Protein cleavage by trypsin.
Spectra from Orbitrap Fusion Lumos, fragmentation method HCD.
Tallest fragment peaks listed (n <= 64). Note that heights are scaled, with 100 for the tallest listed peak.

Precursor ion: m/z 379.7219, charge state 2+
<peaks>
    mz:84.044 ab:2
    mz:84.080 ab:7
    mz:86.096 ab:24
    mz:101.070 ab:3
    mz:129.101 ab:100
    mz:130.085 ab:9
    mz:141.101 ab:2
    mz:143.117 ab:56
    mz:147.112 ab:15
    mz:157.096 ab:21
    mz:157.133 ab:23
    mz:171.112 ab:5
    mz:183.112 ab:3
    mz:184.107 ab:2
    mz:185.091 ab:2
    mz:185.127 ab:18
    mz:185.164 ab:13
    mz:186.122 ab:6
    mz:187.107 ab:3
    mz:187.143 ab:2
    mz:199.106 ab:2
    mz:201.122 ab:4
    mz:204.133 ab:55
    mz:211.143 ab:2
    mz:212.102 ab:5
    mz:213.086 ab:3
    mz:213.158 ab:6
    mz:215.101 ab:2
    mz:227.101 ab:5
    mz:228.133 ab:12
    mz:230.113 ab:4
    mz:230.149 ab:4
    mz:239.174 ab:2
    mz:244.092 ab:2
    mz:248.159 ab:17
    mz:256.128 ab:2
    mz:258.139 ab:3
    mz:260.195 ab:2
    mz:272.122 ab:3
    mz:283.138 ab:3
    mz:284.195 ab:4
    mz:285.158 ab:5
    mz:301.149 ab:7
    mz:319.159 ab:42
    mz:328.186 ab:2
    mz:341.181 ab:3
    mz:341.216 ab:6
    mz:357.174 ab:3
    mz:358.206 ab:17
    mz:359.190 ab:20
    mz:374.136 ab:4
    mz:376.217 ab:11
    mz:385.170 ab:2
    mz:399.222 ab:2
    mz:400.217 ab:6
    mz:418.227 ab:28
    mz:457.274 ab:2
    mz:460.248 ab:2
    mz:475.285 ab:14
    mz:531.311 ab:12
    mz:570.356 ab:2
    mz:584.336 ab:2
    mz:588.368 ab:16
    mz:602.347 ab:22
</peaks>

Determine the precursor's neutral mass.
From (m/z − 1.00728) × 2 we get 757.429 Da.

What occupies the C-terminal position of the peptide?
K, that is, lysine.

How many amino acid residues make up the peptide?
8 residues in total.

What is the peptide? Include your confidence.
GVALVDGK
Certainty: 99%

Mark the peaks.
84.080 (imm. K-NH3), 86.096 (imm. L/I), 129.101 (a2), 130.085 (y1-NH3), 143.117 (internal VA-CO), 147.112 (y1), 157.096 (b2), 157.133 (internal AL-CO), 171.112 (internal VA), 185.127 (internal AL), 185.164 (internal LV-CO), 186.122 (y2-H2O), 187.107 (y2-NH3), 204.133 (y2), 213.158 (internal LV), 215.101 (internal VD), 228.133 (b3), 272.122 (internal VDG), 284.195 (internal VAL), 301.149 (y3-H2O), 319.159 (y3), 328.186 (internal LVD), 341.216 (b4), 399.222 (internal ALVD), 400.217 (y4-H2O), 418.227 (y4), 531.311 (y5), 584.336 (y6-H2O), 602.347 (y6)

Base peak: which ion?
It is a2 at m/z 129.101: the first 2 residues (GV), charge 1+, minus CO.

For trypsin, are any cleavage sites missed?
Count: 0.